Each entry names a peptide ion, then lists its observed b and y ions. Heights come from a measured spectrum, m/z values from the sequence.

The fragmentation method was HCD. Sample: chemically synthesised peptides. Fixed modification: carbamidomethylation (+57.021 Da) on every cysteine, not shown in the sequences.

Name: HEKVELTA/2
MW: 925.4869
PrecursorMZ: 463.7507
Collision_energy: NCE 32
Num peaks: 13
191.1026 999 y(2)
267.1088 559 b(2)
304.1867 40 y(3)
312.1610 140 b(5)^2
368.7030 340 b(6)^2
395.2037 160 b(3)
419.2269 300 b(7)^2
494.2722 140 b(4)
623.3148 569 b(5)
660.3926 70 y(6)
736.3988 360 b(6)
789.4352 70 y(7)
837.4465 30 b(7)

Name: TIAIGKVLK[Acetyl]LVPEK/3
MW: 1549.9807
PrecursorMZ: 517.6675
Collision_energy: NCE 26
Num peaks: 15
147.1128 10 y(1)
215.1390 150 b(2)
286.1761 40 b(3)
373.2082 180 y(3)
472.2766 30 y(4)
548.3604 10 y(9)^2
576.8712 150 y(10)^2
585.3607 20 y(5)
633.4132 130 y(11)^2
668.9318 999 y(12)^2
725.4738 20 y(13)^2
755.4662 20 y(6)
868.5502 40 y(7)
967.6187 50 y(8)
1152.7351 20 y(10)

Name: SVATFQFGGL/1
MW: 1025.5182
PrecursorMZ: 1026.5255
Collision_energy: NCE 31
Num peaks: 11
187.1077 684 b(2)
189.1234 407 y(2)
246.1448 407 y(3)
258.1448 684 b(3)
359.1925 999 b(4)
393.2133 943 y(4)
506.2609 462 b(5)
521.2719 444 y(5)
634.3195 278 b(6)
668.3402 278 y(6)
781.3879 166 b(7)

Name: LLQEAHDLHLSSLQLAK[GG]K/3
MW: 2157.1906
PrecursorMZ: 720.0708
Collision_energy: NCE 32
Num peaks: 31
147.1128 370 y(1)
227.1754 390 b(2)
355.2340 200 b(3)
389.2507 719 y(2)
460.2878 529 y(3)
484.2766 120 b(4)
529.2749 500 b(9)^2
555.3137 100 b(5)
573.3719 480 y(4)
585.8170 150 b(10)^2
619.8644 100 y(10)^2
629.3329 210 b(11)^2
672.8489 110 b(12)^2
701.4304 320 y(5)
729.3910 190 b(13)^2
793.4203 280 b(14)^2
802.4493 350 y(13)^2
807.3995 370 b(7)
814.5145 220 y(6)
837.9680 400 y(14)^2
849.9623 120 b(15)^2
901.5466 330 y(7)
902.4892 500 y(15)^2
920.4836 370 b(8)
966.5185 430 y(16)^2
988.5786 999 y(8)
1023.0605 280 y(17)^2
1057.5425 270 b(9)
1101.6626 430 y(9)
1238.7216 250 y(10)
1351.8057 140 y(11)

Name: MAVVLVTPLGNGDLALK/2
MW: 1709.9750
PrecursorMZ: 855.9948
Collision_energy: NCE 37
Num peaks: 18
147.1128 110 y(1)
203.0849 729 b(2)
260.1969 70 y(2)
302.1533 999 b(3)
331.2340 70 y(3)
401.2217 240 b(4)
444.3181 160 y(4)
499.2875 30 y(10)^2
514.3058 140 b(5)
559.3450 30 y(5)
616.3665 100 y(6)
730.4094 60 y(7)
787.4308 190 y(8)
900.5149 60 y(9)
997.5677 490 y(10)
1098.6154 240 y(11)
1197.6837 80 y(12)
1310.7678 70 y(13)

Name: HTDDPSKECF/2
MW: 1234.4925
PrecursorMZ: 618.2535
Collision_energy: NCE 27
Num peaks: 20
166.0863 40 y(1)
239.1139 490 b(2)
326.1169 529 y(2)
354.1408 140 b(3)
455.1595 100 y(3)
455.6987 100 b(8)^2
469.1678 949 b(4)
535.7140 609 b(9)^2
549.7241 20 y(9)^2
566.2205 40 b(5)
583.2545 100 y(4)
653.2526 120 b(6)
670.2865 90 y(5)
767.3392 999 y(6)
781.3475 230 b(7)
882.3662 180 y(7)
910.3901 140 b(8)
997.3931 350 y(8)
1070.4208 10 b(9)
1098.4408 410 y(9)

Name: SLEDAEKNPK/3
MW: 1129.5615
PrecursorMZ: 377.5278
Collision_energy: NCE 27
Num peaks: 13
147.1128 96 y(1)
201.1234 230 b(2)
244.1656 327 y(2)
343.6952 327 y(6)^2
358.2085 192 y(3)
401.2087 346 y(7)^2
465.7300 999 y(8)^2
486.3035 269 y(4)
522.2720 423 y(9)^2
615.3461 192 y(5)
686.3832 250 y(6)
801.4101 230 y(7)
930.4527 58 y(8)

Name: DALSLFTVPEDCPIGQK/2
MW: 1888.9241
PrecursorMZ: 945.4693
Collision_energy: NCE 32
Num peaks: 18
147.1128 30 y(1)
187.0713 120 b(2)
300.1554 140 b(3)
332.1928 100 y(3)
387.1874 160 b(4)
445.2769 10 y(4)
500.2715 60 b(5)
522.2449 20 y(9)^2
542.3297 280 y(5)
647.3399 30 b(6)
702.3604 200 y(6)
748.3876 20 b(7)
817.3873 70 y(7)
1043.4827 999 y(9)
1142.5510 110 y(10)
1243.5988 130 y(11)
1390.6671 110 y(12)
1503.7512 20 y(13)

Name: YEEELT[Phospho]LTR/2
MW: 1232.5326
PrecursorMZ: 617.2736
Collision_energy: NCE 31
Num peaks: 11
175.1190 260 y(1)
276.1666 320 y(2)
293.1132 999 b(2)
389.2507 280 y(3)
422.1558 170 b(3)
551.1984 60 b(4)
570.2647 100 y(4)
683.3488 90 y(5)
812.3914 140 y(6)
941.4340 390 y(7)
1070.4766 170 y(8)

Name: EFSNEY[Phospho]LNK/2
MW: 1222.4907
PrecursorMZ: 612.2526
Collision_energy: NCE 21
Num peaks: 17
147.1128 240 y(1)
261.1557 310 y(2)
277.1183 330 b(2)
364.1503 60 b(3)
374.2398 280 y(3)
430.6811 210 y(6)^2
474.1971 829 y(7)^2
478.1932 20 b(4)
547.7313 180 y(8)^2
607.2358 50 b(5)
617.2695 659 y(4)
746.3121 410 y(5)
850.2655 30 b(6)
860.3550 400 y(6)
947.3870 999 y(7)
963.3495 20 b(7)
1077.3925 40 b(8)

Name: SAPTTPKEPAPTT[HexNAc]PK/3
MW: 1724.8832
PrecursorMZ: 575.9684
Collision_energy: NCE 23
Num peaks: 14
159.0764 318 b(2)
373.7002 500 y(5)^2
455.2375 91 b(9)^2
457.7451 136 y(7)^2
490.7560 136 b(10)^2
634.8403 227 y(10)^2
683.3723 999 b(7)
685.3641 136 y(11)^2
735.8879 136 y(12)^2
746.3931 590 y(5)
784.4143 999 y(13)^2
812.4149 91 b(8)
914.4829 45 y(7)
980.5048 136 b(10)

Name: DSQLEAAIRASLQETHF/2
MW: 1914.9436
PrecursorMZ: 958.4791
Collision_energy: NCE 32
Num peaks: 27
166.0863 130 y(1)
203.0663 60 b(2)
303.1452 999 y(2)
331.1248 240 b(3)
404.1928 340 y(3)
444.2089 150 b(4)
533.2354 140 y(4)
644.2886 90 b(6)
672.3569 160 y(12)^2
715.3257 80 b(7)
774.3781 70 y(6)
793.4203 180 y(14)^2
807.4101 100 b(15)^2
875.9396 340 b(16)^2
900.9656 330 y(16)^2
932.4472 110 y(8)
984.5109 110 b(9)
1055.5480 90 b(10)
1088.5483 130 y(9)
1201.6324 110 y(10)
1255.6641 190 b(12)
1272.6696 80 y(11)
1343.7067 100 y(12)
1383.7227 80 b(13)
1472.7493 90 y(13)
1512.7653 100 b(14)
1613.8130 130 b(15)